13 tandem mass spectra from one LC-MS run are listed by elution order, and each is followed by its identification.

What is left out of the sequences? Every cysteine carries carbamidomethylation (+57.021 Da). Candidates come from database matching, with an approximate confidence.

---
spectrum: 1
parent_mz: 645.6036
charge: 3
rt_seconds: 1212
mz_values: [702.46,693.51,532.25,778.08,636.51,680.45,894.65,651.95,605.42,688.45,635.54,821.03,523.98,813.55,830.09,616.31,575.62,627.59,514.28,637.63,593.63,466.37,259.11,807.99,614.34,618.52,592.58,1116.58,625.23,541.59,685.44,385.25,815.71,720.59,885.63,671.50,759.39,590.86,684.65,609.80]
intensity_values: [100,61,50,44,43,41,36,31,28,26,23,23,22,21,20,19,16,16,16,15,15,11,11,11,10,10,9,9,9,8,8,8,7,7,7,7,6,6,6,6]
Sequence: DRRESDGDDANATPGTEE
Match confidence: 90%
Other candidates: none
Matched intensity: 48%; Cleavages seen: 7 of 17
Assigned peaks:
  259.11 y2-18
  466.37 b8(2+)
  523.98 b9(2+)
  532.25 y5
  616.31 b11(2+) or a5
  651.95 b12(2+)
  693.51 b13-18(2+)
  702.46 b13(2+)
  759.39 b6
  821.03 b16-18(2+)
  830.09 b16(2+)
  885.63 b17-18(2+)
  894.65 b17(2+)

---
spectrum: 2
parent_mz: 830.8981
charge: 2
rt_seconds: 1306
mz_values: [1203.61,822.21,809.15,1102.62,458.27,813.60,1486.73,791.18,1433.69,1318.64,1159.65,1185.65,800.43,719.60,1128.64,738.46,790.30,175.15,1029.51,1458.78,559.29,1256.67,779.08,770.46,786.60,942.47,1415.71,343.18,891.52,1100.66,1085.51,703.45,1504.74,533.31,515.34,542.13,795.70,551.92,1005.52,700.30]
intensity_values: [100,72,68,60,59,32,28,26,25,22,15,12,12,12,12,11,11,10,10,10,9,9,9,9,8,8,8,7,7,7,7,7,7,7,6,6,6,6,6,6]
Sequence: ARDDTPNTASVGATER
Match confidence: 99%
Other candidates: none
Matched intensity: 75%; Cleavages seen: 14 of 15
Assigned peaks:
  175.15 y1
  343.18 b3
  458.27 b4
  515.34 y5-18
  533.31 y5
  542.13 b5-17
  551.92 y11(2+)
  559.29 b5
  719.60 y7
  770.46 b7
  786.60 y15-18(2+)
  790.30 y8
  795.70 y15(2+)
  822.21 precursor-18(2+)
  891.52 y9
  942.47 b9
  1005.52 y10
  1029.51 b10
  1085.51 y11-17
  1100.66 a11
  1102.62 y11
  1128.64 b11
  1185.65 b12
  1203.61 y12
  1256.67 b13
  1318.64 y13
  1415.71 y14-18
  1433.69 y14
  1458.78 a15
  1486.73 b15

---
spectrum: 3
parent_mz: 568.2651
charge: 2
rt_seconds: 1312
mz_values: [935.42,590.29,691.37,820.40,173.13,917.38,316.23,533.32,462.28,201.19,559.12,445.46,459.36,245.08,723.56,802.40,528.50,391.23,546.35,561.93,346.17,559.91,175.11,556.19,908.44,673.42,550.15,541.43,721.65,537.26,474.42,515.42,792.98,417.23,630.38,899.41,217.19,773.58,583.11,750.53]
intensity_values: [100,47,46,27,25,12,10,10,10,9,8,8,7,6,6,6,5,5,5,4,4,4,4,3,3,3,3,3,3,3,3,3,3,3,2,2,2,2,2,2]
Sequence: SLDETGAATDR
Match confidence: 99%
Other candidates: none
Matched intensity: 81%; Cleavages seen: 8 of 10
Assigned peaks:
  173.13 a2
  175.11 y1
  201.19 b2
  316.23 b3
  346.17 y7(2+)
  391.23 y3
  417.23 a4
  462.28 y4
  533.32 y5
  546.35 b5
  559.12 precursor-18(2+)
  590.29 y6
  673.42 y7-18
  691.37 y7
  802.40 y8-18
  820.40 y8
  917.38 y9-18
  935.42 y9

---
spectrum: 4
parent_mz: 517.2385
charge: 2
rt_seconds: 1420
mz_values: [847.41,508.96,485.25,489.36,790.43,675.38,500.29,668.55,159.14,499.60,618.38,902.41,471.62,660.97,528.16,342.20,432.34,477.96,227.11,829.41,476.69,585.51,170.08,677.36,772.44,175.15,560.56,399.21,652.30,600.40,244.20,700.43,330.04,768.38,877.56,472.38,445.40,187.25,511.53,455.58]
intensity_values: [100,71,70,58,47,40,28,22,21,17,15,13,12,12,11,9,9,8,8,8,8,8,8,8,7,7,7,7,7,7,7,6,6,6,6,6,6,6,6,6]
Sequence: WGDGEGGTVR
Match confidence: 99%
Other candidates: none
Matched intensity: 46%; Cleavages seen: 7 of 9
Assigned peaks:
  175.15 y1
  227.11 b2-17
  244.20 b2
  342.20 b3-17
  399.21 b4-17
  432.34 y4
  489.36 y5
  600.40 y6-18
  618.38 y6
  675.38 y7
  772.44 y8-18
  790.43 y8
  829.41 y9-18
  847.41 y9

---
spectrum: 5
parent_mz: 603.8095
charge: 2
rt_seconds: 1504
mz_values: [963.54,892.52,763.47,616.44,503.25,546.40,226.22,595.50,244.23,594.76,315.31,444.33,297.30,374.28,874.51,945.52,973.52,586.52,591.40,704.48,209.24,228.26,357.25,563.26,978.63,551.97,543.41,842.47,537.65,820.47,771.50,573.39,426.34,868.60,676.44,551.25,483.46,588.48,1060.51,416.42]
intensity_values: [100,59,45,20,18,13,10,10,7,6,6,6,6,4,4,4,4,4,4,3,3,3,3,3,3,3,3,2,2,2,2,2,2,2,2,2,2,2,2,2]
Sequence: DKAEFIEQAR
Match confidence: 99%
Other candidates: none
Matched intensity: 84%; Cleavages seen: 7 of 9
Assigned peaks:
  226.22 b2-18
  228.26 y2-18
  244.23 b2
  297.30 b3-18
  315.31 b3
  357.25 y3-17
  374.28 y3
  426.34 b4-18
  444.33 b4
  503.25 y4
  546.40 y9(2+)
  573.39 b5-18
  591.40 b5
  616.44 y5
  704.48 b6
  763.47 y6
  874.51 y7-18
  892.52 y7
  945.52 y8-18
  963.54 y8

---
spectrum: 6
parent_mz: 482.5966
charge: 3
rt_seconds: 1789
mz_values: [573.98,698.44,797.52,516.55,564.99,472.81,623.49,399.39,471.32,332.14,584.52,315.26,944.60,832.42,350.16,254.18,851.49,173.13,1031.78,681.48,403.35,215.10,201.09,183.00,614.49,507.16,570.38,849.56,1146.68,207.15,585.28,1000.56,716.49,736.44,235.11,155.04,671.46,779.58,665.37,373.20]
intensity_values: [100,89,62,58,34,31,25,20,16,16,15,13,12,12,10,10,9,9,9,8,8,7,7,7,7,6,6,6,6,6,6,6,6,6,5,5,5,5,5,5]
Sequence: EAVDSFVNIRPAK
Match confidence: 99%
Other candidates: none
Matched intensity: 79%; Cleavages seen: 9 of 12
Assigned peaks:
  173.13 a2
  183.00 b2-18
  201.09 b2
  315.26 y3
  350.16 y6(2+)
  399.39 y7(2+)
  471.32 y4
  472.81 y8(2+)
  516.55 y9(2+)
  564.99 y10-18(2+)
  573.98 y10(2+)
  584.52 y5
  614.49 y11-18(2+)
  623.49 y11(2+)
  681.48 y6-17
  698.44 y6
  797.52 y7
  944.60 y8
  1031.78 y9
  1146.68 y10

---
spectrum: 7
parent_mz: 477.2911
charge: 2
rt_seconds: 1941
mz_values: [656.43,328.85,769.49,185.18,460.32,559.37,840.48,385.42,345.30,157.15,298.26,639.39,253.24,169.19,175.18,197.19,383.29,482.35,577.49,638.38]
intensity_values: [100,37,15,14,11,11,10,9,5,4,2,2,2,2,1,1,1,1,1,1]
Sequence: LALPVDAVR
Match confidence: 99%
Other candidates: none
Matched intensity: 95%; Cleavages seen: 7 of 8
Assigned peaks:
  175.18 y1
  185.18 b2
  298.26 b3
  328.85 y6(2+)
  345.30 y3
  385.42 y7(2+)
  460.32 y4
  559.37 y5
  638.38 y6-18
  639.39 y6-17
  656.43 y6
  769.49 y7
  840.48 y8

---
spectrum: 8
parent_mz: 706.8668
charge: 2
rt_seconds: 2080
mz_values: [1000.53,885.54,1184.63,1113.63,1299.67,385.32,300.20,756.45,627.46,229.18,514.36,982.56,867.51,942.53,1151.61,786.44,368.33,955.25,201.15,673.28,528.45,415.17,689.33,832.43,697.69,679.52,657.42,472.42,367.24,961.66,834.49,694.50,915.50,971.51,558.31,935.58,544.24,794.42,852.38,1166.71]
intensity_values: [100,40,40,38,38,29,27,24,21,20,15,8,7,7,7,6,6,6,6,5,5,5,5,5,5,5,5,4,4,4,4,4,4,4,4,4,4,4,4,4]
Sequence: IDALDEELEPLR
Match confidence: 99%
Other candidates: none
Matched intensity: 83%; Cleavages seen: 9 of 11
Assigned peaks:
  201.15 a2
  229.18 b2
  300.20 b3
  367.24 y3-18
  368.33 y3-17
  385.32 y3
  514.36 y4
  528.45 b5
  627.46 y5
  657.42 b6
  756.45 y6
  786.44 b7
  867.51 y7-18
  885.54 y7
  982.56 y8-18
  1000.53 y8
  1113.63 y9
  1166.71 y10-18
  1184.63 y10
  1299.67 y11

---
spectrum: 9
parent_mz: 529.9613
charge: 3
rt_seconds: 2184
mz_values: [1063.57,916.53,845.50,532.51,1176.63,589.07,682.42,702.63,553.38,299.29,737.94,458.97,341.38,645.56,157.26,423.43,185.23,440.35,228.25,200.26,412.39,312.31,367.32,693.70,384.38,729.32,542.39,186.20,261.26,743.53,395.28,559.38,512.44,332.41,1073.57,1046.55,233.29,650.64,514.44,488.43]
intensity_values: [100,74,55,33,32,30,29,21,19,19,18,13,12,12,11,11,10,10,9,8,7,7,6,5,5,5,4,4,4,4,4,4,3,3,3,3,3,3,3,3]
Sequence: LANLLFAYELQHR
Match confidence: 99%
Other candidates: none
Matched intensity: 85%; Cleavages seen: 11 of 12
Assigned peaks:
  185.23 b2
  299.29 b3
  312.31 y2
  384.38 a4
  395.28 b4-17
  412.39 b4
  423.43 y6(2+)
  440.35 y3
  458.97 y7(2+)
  532.51 y8(2+)
  553.38 y4
  589.07 y9(2+)
  645.56 y10(2+)
  682.42 y5
  702.63 y11(2+)
  737.94 y12(2+)
  743.53 b7
  845.50 y6
  916.53 y7
  1046.55 y8-17
  1063.57 y8
  1176.63 y9

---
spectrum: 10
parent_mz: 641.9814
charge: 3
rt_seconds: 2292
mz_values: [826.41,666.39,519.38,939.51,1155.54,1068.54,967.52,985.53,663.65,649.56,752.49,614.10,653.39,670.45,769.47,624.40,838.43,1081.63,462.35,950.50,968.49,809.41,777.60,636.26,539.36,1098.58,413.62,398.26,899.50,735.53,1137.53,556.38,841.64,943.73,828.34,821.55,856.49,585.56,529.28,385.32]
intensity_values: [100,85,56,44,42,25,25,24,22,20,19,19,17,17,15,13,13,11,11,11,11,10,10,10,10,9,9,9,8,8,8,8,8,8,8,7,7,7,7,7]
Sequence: LGNTGLNVSELCFGTWR
Match confidence: 99%
Other candidates: none
Matched intensity: 73%; Cleavages seen: 9 of 16
Assigned peaks:
  385.32 b8(2+)
  462.35 y3
  519.38 y4
  539.36 b6-17
  556.38 b6
  636.26 precursor-18(3+)
  653.39 b7-17
  666.39 y5
  670.45 b7
  769.47 b8
  809.41 y6-17
  826.41 y6
  856.49 b9
  939.51 y7
  967.52 b10-18
  968.49 b10-18 13C
  985.53 b10
  1068.54 y8
  1081.63 b11-17
  1098.58 b11
  1137.53 y9-18
  1155.54 y9

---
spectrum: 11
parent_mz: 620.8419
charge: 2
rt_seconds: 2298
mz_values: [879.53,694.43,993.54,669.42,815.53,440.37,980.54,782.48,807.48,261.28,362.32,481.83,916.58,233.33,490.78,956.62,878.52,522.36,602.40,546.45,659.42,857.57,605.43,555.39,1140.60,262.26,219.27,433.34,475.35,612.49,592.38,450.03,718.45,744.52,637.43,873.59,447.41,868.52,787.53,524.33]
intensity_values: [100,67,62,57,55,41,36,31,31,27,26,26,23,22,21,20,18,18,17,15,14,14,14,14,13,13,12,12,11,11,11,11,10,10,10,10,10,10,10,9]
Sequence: LFTPIFLM[+15.9949]SR
Match confidence: 99%
Other candidates: none
Matched intensity: 43%; Cleavages seen: 6 of 9
Assigned peaks:
  233.33 a2
  261.28 b2
  262.26 y2
  362.32 b3
  440.37 y7(2+)
  490.78 y8(2+)
  522.36 y4
  555.39 y9-18(2+) or b5-17
  669.42 y5
  782.48 y6
  879.53 y7
  980.54 y8

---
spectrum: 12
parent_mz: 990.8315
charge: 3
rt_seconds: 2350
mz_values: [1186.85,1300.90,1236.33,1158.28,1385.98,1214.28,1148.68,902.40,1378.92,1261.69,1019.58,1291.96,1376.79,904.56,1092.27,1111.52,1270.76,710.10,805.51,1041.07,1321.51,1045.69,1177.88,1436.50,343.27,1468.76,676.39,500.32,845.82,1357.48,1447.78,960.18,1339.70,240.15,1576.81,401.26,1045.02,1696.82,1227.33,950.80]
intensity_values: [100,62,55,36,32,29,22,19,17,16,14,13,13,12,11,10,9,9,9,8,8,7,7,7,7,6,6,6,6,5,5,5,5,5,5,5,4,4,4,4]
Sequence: VTGIEVGPEQRVEEADIEDVETLWTR
Match confidence: 99%
Other candidates: none
Matched intensity: 73%; Cleavages seen: 16 of 25
Assigned peaks:
  240.15 b3-18
  343.27 a4
  500.32 b5
  676.39 y5
  805.51 y6
  904.56 y7
  1019.58 y8
  1045.02 y17(2+)
  1148.68 y9
  1158.28 y19(2+)
  1177.88 y20-18(2+)
  1186.85 y20(2+)
  1227.33 y21-18(2+)
  1236.33 y21(2+)
  1261.69 y10
  1291.96 y22-18(2+)
  1300.90 y22(2+)
  1357.48 y23(2+)
  1376.79 y11 or b13-18
  1385.98 y24(2+)
  1436.50 y25(2+)
  1447.78 y12
  1576.81 y13

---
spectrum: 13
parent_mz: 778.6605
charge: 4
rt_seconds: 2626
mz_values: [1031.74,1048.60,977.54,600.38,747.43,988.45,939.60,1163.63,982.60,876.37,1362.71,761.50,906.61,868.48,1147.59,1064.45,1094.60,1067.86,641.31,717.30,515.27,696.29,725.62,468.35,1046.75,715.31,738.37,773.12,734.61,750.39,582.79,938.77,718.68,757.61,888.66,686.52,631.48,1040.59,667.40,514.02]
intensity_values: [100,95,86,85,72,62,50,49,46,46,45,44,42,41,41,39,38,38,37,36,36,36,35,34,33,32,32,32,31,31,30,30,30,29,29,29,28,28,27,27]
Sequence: LVLAAPEDGDISVVADLAGGTVATEFPNITR
Match confidence: 90%
Other candidates: none
Matched intensity: 35%; Cleavages seen: 9 of 30
Assigned peaks:
  468.35 b5
  600.38 y5
  747.43 y6
  876.37 y7
  977.54 y8
  1048.60 y9
  1094.60 b11
  1147.59 y10
  1163.63 b12-18
  1362.71 y13

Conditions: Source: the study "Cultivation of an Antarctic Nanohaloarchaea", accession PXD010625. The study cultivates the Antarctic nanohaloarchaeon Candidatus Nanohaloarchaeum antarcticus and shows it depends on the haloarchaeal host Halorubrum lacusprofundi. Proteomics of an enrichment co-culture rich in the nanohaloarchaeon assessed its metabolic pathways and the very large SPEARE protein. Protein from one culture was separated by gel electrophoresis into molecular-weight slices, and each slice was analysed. Conditions of this sample: run type: fraction series; organism: Candidatus Nanohaloarchaeum antarcticus with Halorubrum lacusprofundi (enrichment co-culture); material: cells (whole cell protein extract); extract: SDS-PAGE gel slice, in-gel trypsin digest; fraction: gel slice below 52 kDa. Protease used: trypsin. The peptides were measured on Orbitrap Fusion Lumos. Low-resolution MS/MS; allow 0.5 m/z on fragment masses.